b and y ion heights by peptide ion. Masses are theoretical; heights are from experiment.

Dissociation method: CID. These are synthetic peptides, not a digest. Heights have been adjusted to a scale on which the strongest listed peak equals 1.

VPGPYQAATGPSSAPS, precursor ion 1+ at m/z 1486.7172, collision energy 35
m_z 602.278, I 0.02, assignment y7
m_z 642.325, I 0.02, assignment b6
m_z 703.326, I 0.03, assignment y8
m_z 713.362, I 0.06, assignment b7
m_z 774.363, I 0.02, assignment y9
m_z 784.399, I 0.12, assignment b8
m_z 845.400, I 0.02, assignment y10
m_z 885.446, I 0.07, assignment b9
m_z 942.468, I 0.13, assignment b10
m_z 973.458, I 0.02, assignment y11
m_z 1126.553, I 0.04, assignment b12
m_z 1213.585, I 0.10, assignment b13
m_z 1233.575, I 0.04, assignment y13
m_z 1284.622, I 1.00, assignment b14
m_z 1290.596, I 0.28, assignment y14
m_z 1381.675, I 0.04, assignment b15
m_z 1387.649, I 0.13, assignment y15

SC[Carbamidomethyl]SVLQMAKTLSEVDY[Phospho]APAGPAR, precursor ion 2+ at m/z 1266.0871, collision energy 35
m_z 400.230, I 0.17, assignment y4
m_z 434.170, I 0.03, assignment b4
m_z 471.267, I 0.02, assignment y5
m_z 547.254, I 0.04, assignment b5
m_z 568.320, I 0.89, assignment y6
m_z 610.312, I 0.02, assignment b11++
m_z 639.357, I 0.28, assignment y7
m_z 653.828, I 0.01, assignment b12++
m_z 656.782, I 0.02, assignment y12++
m_z 675.313, I 0.05, assignment b6
m_z 713.324, I 0.03, assignment y13++
m_z 763.848, I 0.01, assignment y14++
m_z 767.884, I 0.02, assignment b14++
m_z 806.354, I 0.11, assignment b7
m_z 825.397, I 0.04, assignment b15++
m_z 827.895, I 0.06, assignment y15++
m_z 863.414, I 0.04, assignment y16++
m_z 877.391, I 0.15, assignment b8
m_z 882.387, I 1.00, assignment y8
m_z 928.934, I 0.03, assignment y17++
m_z 946.912, I 0.01, assignment b16++
m_z 997.414, I 0.43, assignment y9
m_z 1005.486, I 0.12, assignment b9
m_z 1049.506, I 0.14, assignment y19++
m_z 1096.482, I 0.37, assignment y10
m_z 1099.040, I 0.08, assignment y20++
m_z 1106.533, I 0.24, assignment b10
m_z 1142.556, I 0.11, assignment y21++
m_z 1219.617, I 0.22, assignment b11
m_z 1222.571, I 0.07, assignment y22++
m_z 1225.525, I 0.05, assignment y11
m_z 1306.649, I 0.05, assignment b12
m_z 1312.557, I 0.70, assignment y12
m_z 1425.641, I 0.41, assignment y13
m_z 1435.692, I 0.07, assignment b13
m_z 1526.689, I 0.67, assignment y14
m_z 1534.760, I 0.10, assignment b14
m_z 1649.787, I 0.36, assignment b15
m_z 1654.784, I 0.20, assignment y15
m_z 1725.821, I 0.26, assignment y16
m_z 1856.861, I 0.09, assignment y17
m_z 1892.817, I 0.08, assignment b16
m_z 1963.854, I 0.21, assignment b17

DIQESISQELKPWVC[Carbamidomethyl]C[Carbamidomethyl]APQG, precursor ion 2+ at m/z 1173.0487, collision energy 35
m_z 372.188, I 0.01, assignment y4
m_z 486.219, I 0.01, assignment b4
m_z 532.218, I 0.01, assignment y5
m_z 573.251, I 0.01, assignment b5
m_z 686.336, I 0.03, assignment b6
m_z 692.249, I 0.12, assignment y6
m_z 773.368, I 0.02, assignment b7
m_z 791.317, I 0.04, assignment y7
m_z 886.927, I 0.02, assignment y15++
m_z 901.426, I 0.04, assignment b8
m_z 930.443, I 0.01, assignment y16++
m_z 977.397, I 0.02, assignment y8
m_z 994.964, I 0.02, assignment y17++
m_z 1022.977, I 0.01, assignment b17++
m_z 1030.469, I 0.20, assignment b9
m_z 1058.993, I 0.03, assignment y18++
m_z 1074.450, I 1.00, assignment y9
m_z 1115.535, I 0.05, assignment y19++
m_z 1135.533, I 0.08, assignment b19++
m_z 1143.553, I 0.47, assignment b10

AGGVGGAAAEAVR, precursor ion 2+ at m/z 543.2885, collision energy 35
m_z 175.119, I 0.04, assignment y1
m_z 186.087, I 0.05, assignment b3
m_z 274.187, I 0.06, assignment y2
m_z 285.156, I 0.14, assignment b4
m_z 342.177, I 0.08, assignment b5
m_z 345.224, I 0.12, assignment y3
m_z 399.199, I 0.04, assignment b6
m_z 401.214, I 0.01, assignment y9++
m_z 450.749, I 0.08, assignment y10++
m_z 470.236, I 0.12, assignment b7
m_z 474.267, I 0.16, assignment y4
m_z 479.259, I 0.07, assignment y11++
m_z 507.770, I 0.03, assignment y12++
m_z 612.310, I 0.07, assignment b9
m_z 616.341, I 0.41, assignment y6
m_z 687.378, I 0.14, assignment y7
m_z 741.353, I 0.06, assignment b10
m_z 744.400, I 0.36, assignment y8
m_z 801.421, I 1.00, assignment y9
m_z 812.390, I 0.05, assignment b11
m_z 911.458, I 0.09, assignment b12

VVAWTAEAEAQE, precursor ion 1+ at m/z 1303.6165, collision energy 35
m_z 557.308, I 0.05, assignment b5
m_z 628.345, I 0.07, assignment b6
m_z 676.278, I 0.02, assignment y6
m_z 757.388, I 0.09, assignment b7
m_z 828.425, I 0.16, assignment b8
m_z 848.363, I 0.03, assignment y8
m_z 957.468, I 0.37, assignment b9
m_z 1028.505, I 0.56, assignment b10
m_z 1034.443, I 0.08, assignment y9
m_z 1156.563, I 1.00, assignment b11

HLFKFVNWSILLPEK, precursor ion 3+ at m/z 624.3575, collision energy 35
m_z 187.108, I 0.01, assignment y3++
m_z 199.613, I 0.04, assignment b3++
m_z 243.650, I 0.08, assignment y4++
m_z 251.150, I 0.20, assignment b2
m_z 276.155, I 0.05, assignment y2
m_z 300.192, I 0.02, assignment y5++
m_z 337.195, I 0.06, assignment b5++
m_z 356.734, I 0.04, assignment y6++
m_z 373.208, I 0.54, assignment y3
m_z 386.729, I 0.05, assignment b6++
m_z 398.219, I 0.08, assignment b3
m_z 400.250, I 0.04, assignment y7++
m_z 443.750, I 0.05, assignment b7++
m_z 486.292, I 0.31, assignment y4
m_z 493.289, I 0.11, assignment y8++
m_z 526.314, I 0.16, assignment b4
m_z 536.790, I 0.25, assignment b8++
m_z 550.311, I 0.13, assignment y9++
m_z 580.306, I 0.33, assignment b9++
m_z 599.376, I 0.48, assignment y5
m_z 636.848, I 0.24, assignment b10++
m_z 673.382, I 0.06, assignment b5
m_z 693.390, I 0.31, assignment b11++
m_z 712.460, I 0.39, assignment y6
m_z 737.427, I 0.16, assignment y12++
m_z 749.932, I 0.27, assignment b12++
m_z 772.450, I 0.19, assignment b6
m_z 798.458, I 0.12, assignment b13++
m_z 799.492, I 0.65, assignment y7
m_z 810.961, I 1.00, assignment y13++
m_z 862.980, I 0.10, assignment b14++
m_z 867.503, I 0.39, assignment y14++
m_z 886.493, I 0.11, assignment b7
m_z 985.572, I 0.20, assignment y8
m_z 1072.573, I 0.07, assignment b8
m_z 1099.615, I 0.12, assignment y9
m_z 1198.683, I 0.04, assignment y10
m_z 1345.751, I 0.04, assignment y11
m_z 1385.773, I 0.01, assignment b11

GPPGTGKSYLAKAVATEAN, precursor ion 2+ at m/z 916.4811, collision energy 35
m_z 410.203, I 0.03, assignment b5
m_z 434.188, I 0.03, assignment y4
m_z 467.225, I 0.02, assignment b6
m_z 505.225, I 0.07, assignment y5
m_z 579.319, I 0.02, assignment b12++
m_z 595.320, I 0.08, assignment b7
m_z 604.294, I 0.04, assignment y6
m_z 614.838, I 0.05, assignment b13++
m_z 664.372, I 0.12, assignment b14++
m_z 675.331, I 0.05, assignment y7
m_z 682.352, I 0.03, assignment b8
m_z 683.372, I 0.02, assignment y13++
m_z 699.891, I 0.15, assignment b15++
m_z 711.883, I 0.02, assignment y14++
m_z 750.414, I 0.17, assignment b16++
m_z 762.407, I 0.01, assignment y15++
m_z 790.918, I 0.01, assignment y16++
m_z 803.426, I 0.10, assignment y8
m_z 814.936, I 0.49, assignment b17++
m_z 839.444, I 0.11, assignment y17++
m_z 845.415, I 0.10, assignment b9
m_z 850.454, I 1.00, assignment b18++
m_z 874.463, I 0.12, assignment y9
m_z 887.970, I 0.04, assignment y18++
m_z 958.499, I 0.23, assignment b10
m_z 987.547, I 0.06, assignment y10
m_z 1029.536, I 0.30, assignment b11
m_z 1150.610, I 0.05, assignment y11
m_z 1157.631, I 0.26, assignment b12
m_z 1228.668, I 0.18, assignment b13
m_z 1237.642, I 0.11, assignment y12
m_z 1327.737, I 0.42, assignment b14
m_z 1365.737, I 0.02, assignment y13
m_z 1398.774, I 0.21, assignment b15
m_z 1422.759, I 0.04, assignment y14
m_z 1499.822, I 0.03, assignment b16
m_z 1523.806, I 0.01, assignment y15
m_z 1580.828, I 0.07, assignment y16
m_z 1677.881, I 0.08, assignment y17

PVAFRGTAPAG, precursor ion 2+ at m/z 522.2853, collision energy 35
m_z 197.128, I 0.11, assignment b2
m_z 244.129, I 0.37, assignment y3
m_z 268.166, I 0.06, assignment b3
m_z 315.166, I 0.11, assignment y4
m_z 365.206, I 0.03, assignment b7++
m_z 388.706, I 0.02, assignment y8++
m_z 400.724, I 0.09, assignment b8++
m_z 415.234, I 0.03, assignment b4
m_z 416.214, I 0.02, assignment y5
m_z 449.251, I 0.30, assignment b9++
m_z 473.235, I 0.11, assignment y6
m_z 484.769, I 0.68, assignment b10++
m_z 571.335, I 0.08, assignment b5
m_z 628.357, I 0.03, assignment b6
m_z 629.337, I 0.04, assignment y7
m_z 729.404, I 0.18, assignment b7
m_z 776.405, I 0.16, assignment y8
m_z 800.441, I 1.00, assignment b8
m_z 847.442, I 0.88, assignment y9
m_z 897.494, I 0.01, assignment b9
m_z 946.510, I 0.04, assignment y10